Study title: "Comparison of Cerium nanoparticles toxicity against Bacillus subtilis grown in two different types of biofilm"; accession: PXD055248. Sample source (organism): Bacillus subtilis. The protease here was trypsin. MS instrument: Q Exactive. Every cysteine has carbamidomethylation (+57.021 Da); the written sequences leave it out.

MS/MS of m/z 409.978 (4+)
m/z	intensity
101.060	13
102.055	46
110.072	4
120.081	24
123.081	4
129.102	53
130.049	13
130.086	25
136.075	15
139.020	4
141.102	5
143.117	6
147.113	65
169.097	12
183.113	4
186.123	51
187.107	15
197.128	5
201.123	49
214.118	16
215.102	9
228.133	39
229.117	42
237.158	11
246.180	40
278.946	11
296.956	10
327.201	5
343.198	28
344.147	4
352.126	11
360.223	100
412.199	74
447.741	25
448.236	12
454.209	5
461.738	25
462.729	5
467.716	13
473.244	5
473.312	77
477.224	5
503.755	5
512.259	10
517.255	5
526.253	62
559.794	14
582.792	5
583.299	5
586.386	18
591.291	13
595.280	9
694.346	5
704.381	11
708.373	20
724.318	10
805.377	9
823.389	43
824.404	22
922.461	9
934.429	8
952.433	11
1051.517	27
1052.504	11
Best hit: VEDKHVDVEIINVK
How sure: possible
Other possibilities: VEDKHVDVEILNVK [possible]
The sequence fits with Ile and with Leu.
Precursor neutral mass: 1635.883 Da
Annotation, assuming the first: 102.055 is imm E | 110.072 is imm H | 129.102 is y1-H2O | 130.086 is y1-NH3 | 147.113 is y1 | 186.123 is NV-CO internal | 187.107 is VD-CO internal | 201.123 is a2 | 214.118 is NV internal | 215.102 is VD internal | 228.133 is IN internal | 229.117 is b2 | 237.158 is y4++ | 246.180 is y2 | 327.201 is INV internal | 343.198 is y3-NH3 | 344.147 is b3 | 360.223 is y3 | 412.199 is b7++ | 461.738 is b8++ | 473.312 is y4 | 517.255 is b9-H2O++ | 526.253 is b9++ | 582.792 is b10++ | 586.386 is y5 | 591.291 is b5-H2O | 708.373 is b6 | 805.377 is b7-H2O | 823.389 is b7 | 922.461 is b8 | 1051.517 is b9